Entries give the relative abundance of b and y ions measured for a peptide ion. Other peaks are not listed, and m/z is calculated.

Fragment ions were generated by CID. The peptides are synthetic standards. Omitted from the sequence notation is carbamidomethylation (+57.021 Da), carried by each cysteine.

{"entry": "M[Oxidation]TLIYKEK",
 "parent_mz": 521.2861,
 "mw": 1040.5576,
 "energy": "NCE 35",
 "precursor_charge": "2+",
 "x": [147.113,249.090,276.155,340.703,362.174,383.712,397.245,404.250,448.233,475.258,567.314,638.322,680.398,766.417,793.482,894.529,895.459],
 "ab": [0.8,49.7,10.4,1.0,41.2,1.4,6.9,15.6,4.2,27.6,85.3,5.6,100.0,2.3,70.1,10.8,28.4],
 "annotation": ["y(1)","b(2)","y(2)","y(5)^2","b(3)","b(6)^2","y(6)^2","y(3)","b(7)^2","b(4)","y(4)","b(5)","y(5)","b(6)","y(6)","y(7)","b(7)"]}

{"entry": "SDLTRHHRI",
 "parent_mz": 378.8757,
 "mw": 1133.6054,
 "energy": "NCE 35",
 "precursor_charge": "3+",
 "x": [132.102,203.066,213.135,281.664,287.153,288.203,316.150,355.683,359.715,410.238,417.198,424.212,425.262,466.780,502.263,524.294,562.321,573.299,710.358,847.417],
 "ab": [0.6,8.9,4.6,2.3,0.8,1.6,1.0,3.8,3.3,26.6,4.2,0.9,8.7,100.0,3.5,16.9,1.5,1.3,1.3,0.1],
 "annotation": ["y(1)","b(2)","y(3)^2","y(4)^2","b(5)^2","y(2)","b(3)","b(6)^2","y(5)^2","y(6)^2","b(4)","b(7)^2","y(3)","y(7)^2","b(8)^2","y(8)^2","y(4)","b(5)","b(6)","b(7)"]}

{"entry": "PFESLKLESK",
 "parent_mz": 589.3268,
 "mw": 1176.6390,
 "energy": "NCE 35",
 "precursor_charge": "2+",
 "x": [234.145,245.128,359.229,363.187,374.171,402.745,408.237,461.203,467.266,472.758,476.271,516.274,540.800,574.287,604.366,702.382,717.451,804.483,815.466,933.525,944.509,1031.541,1080.594],
 "ab": [48.9,32.2,4.1,8.3,32.6,4.4,4.2,14.8,15.3,5.5,38.7,11.3,60.0,54.2,33.6,22.2,22.1,69.8,15.8,99.2,100.0,21.8,20.0],
 "annotation": ["y(2)","b(2)","y(6)^2","y(3)","b(3)","y(7)^2","b(7)^2","b(4)","y(8)^2","b(8)^2","y(4)","b(9)^2","y(9)^2","b(5)","y(5)","b(6)","y(6)","y(7)","b(7)","y(8)","b(8)","b(9)","y(9)"]}

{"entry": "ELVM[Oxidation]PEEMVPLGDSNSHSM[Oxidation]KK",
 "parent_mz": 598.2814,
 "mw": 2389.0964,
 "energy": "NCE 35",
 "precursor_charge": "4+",
 "x": [216.116,243.134,245.127,255.141,275.208,283.141,312.152,342.202,350.494,367.187,369.501,407.196,422.243,424.208,439.547,472.570,489.238,509.275,516.250,525.238,553.748,559.264,586.291,602.278,610.290,634.629,646.334,658.817,683.641,708.351,715.333,733.366,748.671,754.359,773.871,838.393,844.376,847.409,902.914,934.441,941.422,951.440,975.416,984.938,1024.958,1049.468,1058.455,1074.485,1074.492,1106.490,1122.503],
 "ab": [0.1,0.8,0.4,0.1,0.4,0.3,0.7,0.9,0.1,0.7,0.7,0.2,1.4,1.2,51.7,2.7,2.5,1.0,2.8,2.1,6.9,1.8,11.4,0.4,2.6,20.0,0.6,100.0,7.5,5.0,1.1,2.1,2.3,2.3,4.5,3.4,4.1,0.9,0.3,0.4,0.1,0.5,12.1,0.1,0.1,0.6,0.6,6.7,6.7,0.1,0.1],
 "annotation": ["y(5)^3","b(2)","y(6)^3","y(4)^2","y(2)","y(7)^3","y(8)^3","b(3)","y(9)^3","y(6)^2","y(10)^3","y(11)^3","y(3)","y(7)^2","y(12)^3","y(13)^3","b(4)","y(4)","y(14)^3","y(9)^2","y(10)^2","y(15)^3","b(5)","y(16)^3","y(11)^2","y(17)^3","y(5)","y(12)^2","y(18)^3","y(13)^2","b(6)","y(6)","b(20)^3","y(20)^3","y(14)^2","y(15)^2","b(7)","y(7)","y(16)^2","y(8)","b(17)^2","y(17)^2","b(8)","b(18)^2","y(18)^2","y(9)","b(19)^2","b(9)","y(19)^2","y(10)","b(20)^2"]}

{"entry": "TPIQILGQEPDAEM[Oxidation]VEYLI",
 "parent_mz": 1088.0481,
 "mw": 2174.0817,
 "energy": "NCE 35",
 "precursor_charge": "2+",
 "x": [312.192,408.249,440.250,537.292,553.334,636.360,666.419,723.440,783.396,851.499,912.438,980.541,983.475,1077.594,1098.502,1192.621,1195.555,1263.658,1324.598,1392.701,1452.656,1509.678,1539.736,1622.762,1638.804,1735.846,1767.847,1863.904,1930.910],
 "ab": [1.1,5.4,3.9,5.8,15.1,1.3,34.8,4.1,5.9,51.0,6.3,100.0,3.0,0.9,0.3,6.6,59.9,17.8,36.4,24.2,2.6,20.6,11.7,7.4,21.2,1.9,15.5,3.2,2.5],
 "annotation": ["b(3)","y(3)","b(4)","y(4)","b(5)","y(5)","b(6)","b(7)","y(6)","b(8)","y(7)","b(9)","y(8)","b(10)","y(9)","b(11)","y(10)","b(12)","y(11)","b(13)","y(12)","y(13)","b(14)","y(14)","b(15)","y(15)","b(16)","y(16)","b(17)"]}

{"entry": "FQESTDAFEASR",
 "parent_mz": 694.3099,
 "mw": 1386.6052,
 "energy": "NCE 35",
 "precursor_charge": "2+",
 "x": [262.151,276.134,333.188,398.185,405.177,462.231,492.209,492.225,593.257,609.299,620.776,680.336,708.284,779.321,795.363,896.411,926.389,983.443,1055.432,1112.485,1126.469,1213.501,1240.544],
 "ab": [4.5,31.4,13.5,1.7,14.5,24.5,4.3,4.3,6.4,27.5,7.4,24.6,4.0,8.6,25.8,23.5,9.5,46.2,9.1,100.0,4.5,2.8,0.7],
 "annotation": ["y(2)","b(2)","y(3)","y(7)^2","b(3)","y(4)","b(4)","y(9)^2","b(5)","y(5)","y(11)^2","y(6)","b(6)","b(7)","y(7)","y(8)","b(8)","y(9)","b(9)","y(10)","b(10)","b(11)","y(11)"]}

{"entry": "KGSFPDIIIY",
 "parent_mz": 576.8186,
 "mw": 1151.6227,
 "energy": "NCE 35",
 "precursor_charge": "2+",
 "x": [182.081,273.156,295.165,316.656,373.198,408.249,420.224,429.740,486.282,517.277,521.333,632.304,636.360,733.413,745.388,858.472,880.482,971.556],
 "ab": [23.4,0.2,26.9,0.1,0.3,2.7,5.0,13.6,100.0,0.1,0.3,0.4,0.1,1.7,7.4,76.6,0.1,93.7],
 "annotation": ["y(1)","b(3)","y(2)","b(6)^2","b(7)^2","y(3)","b(4)","b(8)^2","b(9)^2","b(5)","y(4)","b(6)","y(5)","y(6)","b(7)","b(8)","y(7)","b(9)"]}

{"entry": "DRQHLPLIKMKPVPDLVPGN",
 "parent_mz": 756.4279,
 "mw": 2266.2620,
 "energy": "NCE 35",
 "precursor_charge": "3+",
 "x": [269.130,272.135,287.135,325.672,374.198,386.203,430.741,487.283,499.287,518.295,537.253,551.330,650.337,680.898,704.405,711.367,747.390,778.958,809.473,810.436,827.485,866.016,884.998,907.488,934.545,941.540,973.558,991.074,1039.601,1068.112,1101.653,1166.624,1232.693,1294.719],
 "ab": [0.2,0.1,10.3,0.2,0.1,0.5,0.6,0.5,0.1,0.1,0.4,0.5,1.8,2.3,0.5,1.1,1.1,1.5,0.1,0.1,0.2,0.3,1.9,0.6,2.3,2.3,1.0,100.0,0.2,1.2,0.3,0.1,0.1,0.1],
 "annotation": ["b(4)^2","b(2)","y(3)","b(5)^2","b(6)^2","y(4)","b(7)^2","b(8)^2","y(5)","y(10)^2","b(4)","b(9)^2","b(5)","b(11)^2","y(13)^2","y(7)","b(6)","b(13)^2","y(15)^2","y(8)","b(14)^2","y(16)^2","b(15)^2","y(9)","y(17)^2","b(16)^2","b(8)","b(17)^2","b(18)^2","b(19)^2","b(9)","y(11)","b(10)","y(12)"]}

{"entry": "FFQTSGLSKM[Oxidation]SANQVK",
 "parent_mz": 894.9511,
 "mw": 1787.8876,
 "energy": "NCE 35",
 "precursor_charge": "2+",
 "x": [295.144,374.240,423.203,461.245,488.283,498.761,524.250,559.320,561.303,589.814,611.282,633.330,646.352,651.313,668.304,708.335,747.883,772.364,781.388,793.387,821.417,821.898,868.420,921.482,996.515,1008.514,1121.598,1143.550,1178.620,1230.582,1265.652,1301.620,1366.699,1415.662,1494.758,1543.721,1641.827,1642.789],
 "ab": [10.7,11.8,16.7,7.4,15.1,8.1,7.7,17.3,13.7,19.5,32.6,33.3,24.5,21.6,28.4,21.7,70.8,33.4,42.8,37.7,82.3,82.3,100.0,33.1,15.7,72.9,40.8,28.2,54.5,23.8,36.1,10.2,37.7,11.4,7.8,11.7,7.1,16.3],
 "annotation": ["b(2)","y(3)","b(3)","y(8)^2","y(4)","b(9)^2","b(4)","y(5)","y(10)^2","y(11)^2","b(5)","y(12)^2","y(6)","b(12)^2","b(6)","b(13)^2","y(14)^2","b(14)^2","b(7)","y(7)","y(15)^2","b(15)^2","b(8)","y(8)","b(9)","y(9)","y(10)","b(10)","y(11)","b(11)","y(12)","b(12)","y(13)","b(13)","y(14)","b(14)","y(15)","b(15)"]}

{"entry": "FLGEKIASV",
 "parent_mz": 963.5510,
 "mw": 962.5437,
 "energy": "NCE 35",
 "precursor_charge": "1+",
 "x": [318.181,389.239,447.224,517.334,575.319,646.377,688.403,703.398,759.440,816.483,846.472],
 "ab": [1.4,0.2,17.2,8.8,27.1,7.6,83.7,16.7,100.0,1.4,79.1],
 "annotation": ["b(3)","y(4)","b(4)","y(5)","b(5)","y(6)","b(6)","y(7)","b(7)","y(8)","b(8)"]}

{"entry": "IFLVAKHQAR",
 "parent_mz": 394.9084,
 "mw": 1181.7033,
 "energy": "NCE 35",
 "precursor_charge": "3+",
 "x": [175.119,187.611,246.156,256.140,261.160,320.188,355.706,374.215,374.244,405.241,405.255,461.783,469.285,473.312,504.803,511.274,535.317,544.349,639.369,672.444,710.406,809.474,809.503],
 "ab": [0.4,0.1,0.4,1.7,12.9,1.0,5.9,3.8,3.8,7.5,7.5,100.0,0.4,0.6,0.2,3.7,15.2,0.3,0.3,0.1,0.6,0.1,0.1],
 "annotation": ["y(1)","y(3)^2","y(2)","y(4)^2","b(2)","y(5)^2","y(6)^2","y(3)","b(3)","y(7)^2","b(7)^2","y(8)^2","b(8)^2","b(4)","b(9)^2","y(4)","y(9)^2","b(5)","y(5)","b(6)","y(6)","y(7)","b(7)"]}